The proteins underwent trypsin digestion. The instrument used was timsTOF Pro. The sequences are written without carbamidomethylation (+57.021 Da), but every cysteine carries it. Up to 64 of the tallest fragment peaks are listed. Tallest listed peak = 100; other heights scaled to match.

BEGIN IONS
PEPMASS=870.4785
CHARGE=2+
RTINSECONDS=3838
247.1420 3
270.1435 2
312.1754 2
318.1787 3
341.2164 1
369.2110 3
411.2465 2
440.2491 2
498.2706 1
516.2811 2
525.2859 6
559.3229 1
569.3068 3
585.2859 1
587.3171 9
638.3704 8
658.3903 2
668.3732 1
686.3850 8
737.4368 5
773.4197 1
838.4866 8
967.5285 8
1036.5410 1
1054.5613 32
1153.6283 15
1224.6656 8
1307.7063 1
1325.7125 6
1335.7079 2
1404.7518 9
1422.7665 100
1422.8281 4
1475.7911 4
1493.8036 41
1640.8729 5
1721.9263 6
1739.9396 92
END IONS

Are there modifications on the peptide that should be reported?
None.

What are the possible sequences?
1. VFAPTAVSETVLNVHR	very high, 99%

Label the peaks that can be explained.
{"247.14": "b2", "270.14": "internal-APT", "312.18": "y2", "318.18": "b3", "369.21": "internal-PTAV", "411.25": "y3", "498.27": "b5-H2O", "516.28": "b5", "525.29": "y4", "559.32": "a6", "569.31": "b6-H2O", "585.29": "internal-PTAVSE", "587.32": "b6", "638.37": "y5", "658.39": "a7", "668.37": "b7-H2O", "686.39": "b7", "737.44": "y6", "773.42": "b8", "838.49": "y7", "967.53": "y8", "1036.54": "y9-H2O", "1054.56": "y9", "1153.63": "y10", "1224.67": "y11", "1307.71": "y12-H2O", "1325.71": "y12", "1404.75": "y13-H2O", "1422.77": "y13", "1475.79": "y14-H2O", "1493.80": "y14", "1640.87": "y15", "1739.94": "prec"}

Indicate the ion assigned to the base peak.
The signal at m/z 1422.7665 is annotated y13: the last 13 residues (PTAVSETVLNVHR), charge 1+.

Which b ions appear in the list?
b2, b3, b5, b6, b7 and b8.